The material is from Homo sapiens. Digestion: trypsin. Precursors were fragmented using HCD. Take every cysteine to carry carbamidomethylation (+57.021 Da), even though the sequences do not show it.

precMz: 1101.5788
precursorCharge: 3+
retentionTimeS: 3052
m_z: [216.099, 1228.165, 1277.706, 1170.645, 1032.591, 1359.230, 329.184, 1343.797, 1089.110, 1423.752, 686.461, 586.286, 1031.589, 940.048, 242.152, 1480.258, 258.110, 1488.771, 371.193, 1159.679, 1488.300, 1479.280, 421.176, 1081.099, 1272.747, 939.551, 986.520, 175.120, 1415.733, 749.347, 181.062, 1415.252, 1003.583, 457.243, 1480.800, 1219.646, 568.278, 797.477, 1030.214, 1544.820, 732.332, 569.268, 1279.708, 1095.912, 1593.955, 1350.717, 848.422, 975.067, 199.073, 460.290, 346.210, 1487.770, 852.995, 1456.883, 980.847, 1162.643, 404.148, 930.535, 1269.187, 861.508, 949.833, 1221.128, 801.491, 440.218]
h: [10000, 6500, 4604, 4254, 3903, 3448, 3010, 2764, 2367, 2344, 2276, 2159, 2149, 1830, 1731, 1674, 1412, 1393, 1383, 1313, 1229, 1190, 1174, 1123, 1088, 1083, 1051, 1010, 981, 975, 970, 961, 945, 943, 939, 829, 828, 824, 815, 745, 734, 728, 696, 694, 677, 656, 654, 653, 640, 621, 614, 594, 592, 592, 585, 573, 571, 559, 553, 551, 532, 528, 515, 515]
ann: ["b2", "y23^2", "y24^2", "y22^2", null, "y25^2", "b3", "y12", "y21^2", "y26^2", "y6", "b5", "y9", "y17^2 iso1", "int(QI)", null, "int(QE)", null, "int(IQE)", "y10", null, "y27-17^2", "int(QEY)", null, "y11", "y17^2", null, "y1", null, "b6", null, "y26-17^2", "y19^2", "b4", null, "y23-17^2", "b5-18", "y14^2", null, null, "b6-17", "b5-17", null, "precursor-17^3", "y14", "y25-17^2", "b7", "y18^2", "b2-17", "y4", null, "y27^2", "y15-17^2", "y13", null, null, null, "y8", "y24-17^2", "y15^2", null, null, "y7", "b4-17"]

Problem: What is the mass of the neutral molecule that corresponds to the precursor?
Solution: From (m/z − 1.00728) × 3 we get 3301.715 Da.

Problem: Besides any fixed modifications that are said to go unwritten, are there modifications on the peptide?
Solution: Negative.

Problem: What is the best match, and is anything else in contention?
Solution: SQIQEYVDYNGGAGVQHIALKTEDIITAIR
Confidence in the match: confident

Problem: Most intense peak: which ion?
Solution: The peak at m/z 216.099 is assigned to b2, which represents the first 2 residues (SQ), charge 1+.

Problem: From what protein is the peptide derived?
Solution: 4-hydroxyphenylpyruvate dioxygenase (HPD, P32754), residues 250 to 279.

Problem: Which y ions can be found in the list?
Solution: y1, y4, y6, y7, y8, y9, y10, y11, y12, y13, y14, y15, y17, y18, y19, y21, y22, y23, y24, y25, y26 and y27.